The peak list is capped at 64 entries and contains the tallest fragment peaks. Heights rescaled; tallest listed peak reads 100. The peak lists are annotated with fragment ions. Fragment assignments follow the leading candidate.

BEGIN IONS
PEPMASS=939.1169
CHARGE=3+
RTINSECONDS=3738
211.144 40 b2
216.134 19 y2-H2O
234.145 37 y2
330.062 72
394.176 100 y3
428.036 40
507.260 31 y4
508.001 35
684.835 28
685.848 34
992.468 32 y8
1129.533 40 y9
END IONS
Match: PLFSSHMIDLSEESLHENIEIC[Carbamidomethyl]SK - fairly high, 90%
Mass error: +3.0 ppm | Explained intensity: 59% | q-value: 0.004 | Precursor neutral mass: 2814.329 Da

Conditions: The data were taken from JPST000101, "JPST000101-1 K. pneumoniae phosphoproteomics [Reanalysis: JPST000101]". Species sampled: Klebsiella pneumoniae. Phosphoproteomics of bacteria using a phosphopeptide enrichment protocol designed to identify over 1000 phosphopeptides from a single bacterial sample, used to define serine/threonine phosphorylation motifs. Recorded for this sample: extract: phosphopeptide enrichment. Cleavage enzyme: trypsin. For these measurements the instrument was TripleTOF 5600.